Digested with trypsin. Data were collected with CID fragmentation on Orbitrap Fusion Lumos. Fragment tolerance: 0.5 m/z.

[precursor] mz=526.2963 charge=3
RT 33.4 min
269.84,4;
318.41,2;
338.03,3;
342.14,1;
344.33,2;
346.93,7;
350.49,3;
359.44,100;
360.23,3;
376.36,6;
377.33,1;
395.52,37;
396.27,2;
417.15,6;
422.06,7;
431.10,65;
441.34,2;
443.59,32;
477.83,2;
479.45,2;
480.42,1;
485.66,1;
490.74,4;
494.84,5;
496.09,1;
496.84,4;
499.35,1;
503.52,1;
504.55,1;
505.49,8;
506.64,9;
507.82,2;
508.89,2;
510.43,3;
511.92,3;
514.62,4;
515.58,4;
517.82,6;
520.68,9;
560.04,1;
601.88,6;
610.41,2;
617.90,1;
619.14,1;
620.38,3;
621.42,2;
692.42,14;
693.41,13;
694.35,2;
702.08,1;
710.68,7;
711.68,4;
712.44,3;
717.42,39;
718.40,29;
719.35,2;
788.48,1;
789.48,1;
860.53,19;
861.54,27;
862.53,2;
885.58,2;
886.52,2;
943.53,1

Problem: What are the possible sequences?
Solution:
1. [+229.1629]-GGPPPGPAPDEK[+229.1629] (0.99)

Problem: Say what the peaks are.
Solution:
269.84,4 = none;
318.41,2 = none;
338.03,3 = none;
342.14,1 = none;
344.33,2 = none;
346.93,7 = b6++;
350.49,3 = none;
359.44,100 = y4++;
360.23,3 = none;
376.36,6 = y1+;
377.33,1 = y1+ isotope;
395.52,37 = b7++;
396.27,2 = none;
417.15,6 = none;
422.06,7 = none;
431.10,65 = b8++;
441.34,2 = none;
443.59,32 = y6++;
477.83,2 = none;
479.45,2 = b9++;
480.42,1 = none;
485.66,1 = none;
490.74,4 = none;
494.84,5 = none;
496.09,1 = none;
496.84,4 = none;
499.35,1 = none;
503.52,1 = none;
504.55,1 = none;
505.49,8 = y2+;
506.64,9 = none;
507.82,2 = none;
508.89,2 = none;
510.43,3 = none;
511.92,3 = none;
514.62,4 = none;
515.58,4 = none;
517.82,6 = none;
520.68,9 = none;
560.04,1 = none;
601.88,6 = none;
610.41,2 = none;
617.90,1 = none;
619.14,1 = none;
620.38,3 = y3+;
621.42,2 = none;
692.42,14 = b6+;
693.41,13 = none;
694.35,2 = none;
702.08,1 = none;
710.68,7 = none;
711.68,4 = none;
712.44,3 = none;
717.42,39 = y4+;
718.40,29 = none;
719.35,2 = none;
788.48,1 = none;
789.48,1 = none;
860.53,19 = b8+;
861.54,27 = none;
862.53,2 = none;
885.58,2 = y6+;
886.52,2 = none;
943.53,1 = none